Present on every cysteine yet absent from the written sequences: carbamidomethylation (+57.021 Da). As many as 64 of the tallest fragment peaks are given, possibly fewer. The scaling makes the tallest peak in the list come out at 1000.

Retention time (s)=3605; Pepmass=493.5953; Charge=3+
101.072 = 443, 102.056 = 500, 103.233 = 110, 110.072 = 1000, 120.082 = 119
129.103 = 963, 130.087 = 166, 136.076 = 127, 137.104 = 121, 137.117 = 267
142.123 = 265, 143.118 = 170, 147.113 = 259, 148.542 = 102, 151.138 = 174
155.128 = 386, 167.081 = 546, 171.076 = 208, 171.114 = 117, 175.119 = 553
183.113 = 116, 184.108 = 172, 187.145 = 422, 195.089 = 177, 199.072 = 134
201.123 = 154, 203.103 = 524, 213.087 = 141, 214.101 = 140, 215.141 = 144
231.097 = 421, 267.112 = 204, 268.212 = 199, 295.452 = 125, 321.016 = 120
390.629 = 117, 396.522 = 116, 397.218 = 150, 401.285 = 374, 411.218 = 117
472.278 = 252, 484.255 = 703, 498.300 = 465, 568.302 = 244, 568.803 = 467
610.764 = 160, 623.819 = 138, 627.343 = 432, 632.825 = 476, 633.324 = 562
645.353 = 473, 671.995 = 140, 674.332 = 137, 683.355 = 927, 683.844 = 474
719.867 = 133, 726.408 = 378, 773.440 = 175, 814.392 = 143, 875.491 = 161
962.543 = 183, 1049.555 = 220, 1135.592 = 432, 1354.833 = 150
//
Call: ITESSSTKEDLLR (confidence 99%)
Elemental formula: C61H107N17O25; Theoretical neutral mass: 1477.7624 Da; Precursor error: +1.1 ppm; Precursor neutral mass: 1477.764 Da; Order not fixed by the main ion series: S4-T7, E9-D10
Assignments:
102.056 imm. E
175.119 y1
187.145 a2
215.141 b2
401.285 y3
498.300 y4-18
568.302 y10^2+
623.819 y11-18^2+
627.343 y5-18
632.825 y11^2+
633.324 y11^2+ M+1
645.353 y5
674.332 y12-18^2+
683.355 y12^2+
773.440 y6
1135.592 y10

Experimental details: The sample analysed here came from Homo sapiens. Protease for the digest: trypsin. Fragmentation by HCD.